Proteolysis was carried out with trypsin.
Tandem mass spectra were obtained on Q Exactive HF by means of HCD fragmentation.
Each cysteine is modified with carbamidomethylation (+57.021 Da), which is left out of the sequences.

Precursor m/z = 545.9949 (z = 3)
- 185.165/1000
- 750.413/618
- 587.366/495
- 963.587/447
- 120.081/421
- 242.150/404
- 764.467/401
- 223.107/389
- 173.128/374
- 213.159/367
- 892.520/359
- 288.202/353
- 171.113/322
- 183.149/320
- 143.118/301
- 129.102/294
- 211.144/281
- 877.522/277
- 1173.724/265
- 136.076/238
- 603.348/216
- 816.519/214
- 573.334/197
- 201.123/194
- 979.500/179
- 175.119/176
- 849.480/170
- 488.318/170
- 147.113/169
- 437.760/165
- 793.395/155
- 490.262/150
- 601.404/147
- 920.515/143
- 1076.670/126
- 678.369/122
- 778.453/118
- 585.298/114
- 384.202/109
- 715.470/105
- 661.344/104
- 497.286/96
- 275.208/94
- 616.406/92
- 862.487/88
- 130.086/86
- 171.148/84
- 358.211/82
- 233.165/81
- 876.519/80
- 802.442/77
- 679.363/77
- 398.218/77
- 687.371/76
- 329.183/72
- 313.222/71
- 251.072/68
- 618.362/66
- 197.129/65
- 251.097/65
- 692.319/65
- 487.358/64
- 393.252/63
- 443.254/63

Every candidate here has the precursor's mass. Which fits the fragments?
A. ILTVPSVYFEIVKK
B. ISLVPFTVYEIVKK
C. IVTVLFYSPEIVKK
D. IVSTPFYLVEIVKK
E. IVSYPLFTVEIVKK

Best fit: E
The b and y ions that match come to 4 for A, 5 for B, 5 for C, 7 for D and 11 for E.

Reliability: 0.99
Fragment matches:
120.08	imm F
129.10	y1-H2O
130.09	y1-NH3
136.08	imm Y
147.11	y1
185.17	a2
213.16	b2
275.21	y2
358.21	PLF internal
487.36	y4
587.37	y10++
616.41	y5
687.37	PLFTVE internal
715.47	y6
802.44	b7-H2O
816.52	y7
963.59	y8
1076.67	y9
1173.72	y10
Further peaks fit a co-eluting peptide: SLQYLSLLR/2 at m/z 546.82, with y1 175.12, b2 201.12, y2 288.20, b3 329.18, y4 488.32, y5 601.40, y6 764.47, y7 892.52